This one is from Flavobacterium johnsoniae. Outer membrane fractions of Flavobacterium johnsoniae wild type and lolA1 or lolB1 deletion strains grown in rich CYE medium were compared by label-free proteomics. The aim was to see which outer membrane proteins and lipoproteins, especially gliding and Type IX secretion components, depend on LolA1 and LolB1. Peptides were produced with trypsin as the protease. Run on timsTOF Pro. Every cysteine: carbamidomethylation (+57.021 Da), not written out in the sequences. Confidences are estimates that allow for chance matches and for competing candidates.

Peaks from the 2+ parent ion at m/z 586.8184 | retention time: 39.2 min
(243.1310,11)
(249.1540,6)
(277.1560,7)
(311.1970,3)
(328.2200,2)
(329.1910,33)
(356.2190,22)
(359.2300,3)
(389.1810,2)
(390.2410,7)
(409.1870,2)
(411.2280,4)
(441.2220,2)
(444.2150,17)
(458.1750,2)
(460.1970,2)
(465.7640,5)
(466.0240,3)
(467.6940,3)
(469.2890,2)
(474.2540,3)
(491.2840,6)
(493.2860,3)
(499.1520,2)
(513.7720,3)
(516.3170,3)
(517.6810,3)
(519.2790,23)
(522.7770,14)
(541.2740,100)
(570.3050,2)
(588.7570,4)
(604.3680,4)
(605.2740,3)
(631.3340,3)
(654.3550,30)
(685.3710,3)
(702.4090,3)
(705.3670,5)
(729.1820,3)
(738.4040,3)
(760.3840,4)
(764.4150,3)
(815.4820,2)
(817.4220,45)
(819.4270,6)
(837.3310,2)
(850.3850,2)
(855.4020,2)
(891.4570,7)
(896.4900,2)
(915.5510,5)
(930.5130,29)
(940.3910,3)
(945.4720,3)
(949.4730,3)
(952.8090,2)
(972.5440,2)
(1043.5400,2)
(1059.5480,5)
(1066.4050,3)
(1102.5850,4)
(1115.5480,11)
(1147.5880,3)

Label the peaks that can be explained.
329.1910	y(3) +GPR
444.2150	y(4) +N[Deamidated]
541.2740	y(5) +P
654.3550	y(6) +I
817.4220	y(7) +Y
930.5130	y(8) +I
465.7640	y(8)²⁺
1059.5480	y(9) +E
243.1310	b(2) +LE
356.2190	b(3) +I
519.2790	b(4) +Y
328.2200	a(3)
491.2840	a(4)
277.1560	int(IY)
390.2410	int(IYI)

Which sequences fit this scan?
LEIYIPN[Deamidated]GPR, near certain